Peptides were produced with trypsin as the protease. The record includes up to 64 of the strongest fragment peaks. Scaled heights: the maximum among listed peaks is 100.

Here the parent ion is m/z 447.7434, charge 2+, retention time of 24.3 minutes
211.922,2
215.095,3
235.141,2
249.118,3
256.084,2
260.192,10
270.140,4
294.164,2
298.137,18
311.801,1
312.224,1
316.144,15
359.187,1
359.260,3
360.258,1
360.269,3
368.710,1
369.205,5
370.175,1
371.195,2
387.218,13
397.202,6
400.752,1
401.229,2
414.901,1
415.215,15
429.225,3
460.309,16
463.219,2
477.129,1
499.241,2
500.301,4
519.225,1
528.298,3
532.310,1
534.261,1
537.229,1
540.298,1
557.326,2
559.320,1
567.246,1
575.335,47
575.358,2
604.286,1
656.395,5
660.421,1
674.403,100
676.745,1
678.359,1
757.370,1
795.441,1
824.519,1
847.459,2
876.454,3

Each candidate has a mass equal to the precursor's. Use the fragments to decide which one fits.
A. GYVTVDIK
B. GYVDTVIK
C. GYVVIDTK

Select B (GYVDTVIK). Number of matched b and y ions: 3 for A, 5 for B and 3 for C.

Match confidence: very high, 99%
Ion assignments: 260.192 y2+, 359.260 y3+, 460.309 y4+, 575.335 y5+, 674.403 y6+, 557.326 y5-H2O+, 656.395 y6-H2O+, 415.215 internal VDTV